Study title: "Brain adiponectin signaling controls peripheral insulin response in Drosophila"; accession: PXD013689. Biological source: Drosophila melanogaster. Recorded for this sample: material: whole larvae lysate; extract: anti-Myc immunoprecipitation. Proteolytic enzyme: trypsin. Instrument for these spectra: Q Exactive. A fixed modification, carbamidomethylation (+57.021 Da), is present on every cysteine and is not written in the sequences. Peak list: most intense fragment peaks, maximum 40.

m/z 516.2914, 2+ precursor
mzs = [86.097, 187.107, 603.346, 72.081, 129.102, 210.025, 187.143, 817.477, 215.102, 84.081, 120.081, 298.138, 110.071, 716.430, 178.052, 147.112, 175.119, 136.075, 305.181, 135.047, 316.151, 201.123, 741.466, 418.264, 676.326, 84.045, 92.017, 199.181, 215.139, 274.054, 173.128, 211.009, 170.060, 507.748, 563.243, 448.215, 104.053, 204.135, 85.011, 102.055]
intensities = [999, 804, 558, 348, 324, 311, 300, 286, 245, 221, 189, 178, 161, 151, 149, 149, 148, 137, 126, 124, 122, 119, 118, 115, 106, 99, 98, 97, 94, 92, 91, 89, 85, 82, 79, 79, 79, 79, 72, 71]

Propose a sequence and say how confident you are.
* DVTIGQLTGK (prob. 0.99)

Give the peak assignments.
* 86.10 = immonium L/I
* 187.11 = a2
* 603.35 = y6
* 72.08 = immonium V
* 129.10 = y1-H2O
* 187.14 = internal TI-CO
* 817.48 = y8
* 215.10 = b2
* 84.08 = immonium K-NH3
* 298.14 = b3-H2O
* 716.43 = y7
* 147.11 = y1
* 305.18 = y3
* 316.15 = b3
* 201.12 = internal VT
* 418.26 = y4
* 84.05 = immonium Q-NH3
* 215.14 = internal TI
* 173.13 = internal VT-CO
* 204.14 = y2